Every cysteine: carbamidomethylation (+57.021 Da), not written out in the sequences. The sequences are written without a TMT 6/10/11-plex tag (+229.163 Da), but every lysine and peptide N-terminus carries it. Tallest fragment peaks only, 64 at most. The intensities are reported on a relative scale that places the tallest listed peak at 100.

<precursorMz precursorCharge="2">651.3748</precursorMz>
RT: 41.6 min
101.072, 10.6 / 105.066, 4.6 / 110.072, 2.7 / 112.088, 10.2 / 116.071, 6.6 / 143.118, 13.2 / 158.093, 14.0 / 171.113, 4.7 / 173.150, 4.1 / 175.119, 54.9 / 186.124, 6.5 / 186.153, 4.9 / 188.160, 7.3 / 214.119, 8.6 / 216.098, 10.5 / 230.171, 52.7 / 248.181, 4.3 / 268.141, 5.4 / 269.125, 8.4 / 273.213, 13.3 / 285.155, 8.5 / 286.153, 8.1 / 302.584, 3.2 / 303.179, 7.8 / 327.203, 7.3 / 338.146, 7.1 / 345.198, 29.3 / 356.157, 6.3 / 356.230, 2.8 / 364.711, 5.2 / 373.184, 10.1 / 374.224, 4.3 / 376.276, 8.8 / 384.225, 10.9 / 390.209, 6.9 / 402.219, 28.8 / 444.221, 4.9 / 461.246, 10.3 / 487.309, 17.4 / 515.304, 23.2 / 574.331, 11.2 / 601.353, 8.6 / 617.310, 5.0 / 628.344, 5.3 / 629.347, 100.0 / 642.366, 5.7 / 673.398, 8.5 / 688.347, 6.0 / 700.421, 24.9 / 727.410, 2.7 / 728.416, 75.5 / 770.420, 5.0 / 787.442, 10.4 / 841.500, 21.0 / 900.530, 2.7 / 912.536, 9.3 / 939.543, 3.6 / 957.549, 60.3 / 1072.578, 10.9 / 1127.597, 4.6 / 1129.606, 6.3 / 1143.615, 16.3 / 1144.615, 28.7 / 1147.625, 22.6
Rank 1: N[Deamidated]GINVIASQR (0.99)
PTMs: deamidation on N1 | Calculated mass: 1300.7302 Da | Precursor error: +3.7 ppm | Bond coverage: 9 of 9 | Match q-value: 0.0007 | Protein: Titin (Ttn, A2ASS6) | Taxon: Mus musculus | Precursor neutral mass: 1300.735 Da
Peak identities: 175.119: y1 | 303.179: y2 | 390.209: y3 | 461.246: y4 | 574.331: y5 | 673.398: y6 | 787.442: y7 | 900.530: y8 | 957.549: y9 | 345.198: b1 | 402.219: b2 | 515.304: b3 | 629.347: b4 | 728.416: b5 | 841.500: b6 | 912.536: b7 | 158.093: y1-NH3 | 286.153: y2-NH3 | 373.184: y3-NH3 | 444.221: y4-NH3 | 770.420: y7-NH3 | 939.543: y9-H2O | 374.224: a2 | 487.309: a3 | 601.353: a4 | 700.421: a5 | 642.366: precursor-H2O 2+ | 143.118: int(GI-CO) | 171.113: int(GI) | 186.124: int(NV-CO) | 214.119: int(NV) | 216.098: int(SQ) | 285.155: int(GIN) | 327.203: int(INV) | 384.225: int(GINV) | 101.072: Q immonium | 112.088: R-NH3 immonium | 230.171: whole tag

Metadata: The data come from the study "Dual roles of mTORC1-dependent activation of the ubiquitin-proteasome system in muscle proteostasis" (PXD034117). The sample material stems from Mus musculus. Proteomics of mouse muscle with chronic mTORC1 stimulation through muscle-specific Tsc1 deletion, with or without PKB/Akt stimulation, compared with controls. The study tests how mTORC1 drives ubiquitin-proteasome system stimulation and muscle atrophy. Enzyme used for proteolysis: trypsin. Acquired on Q Exactive HF.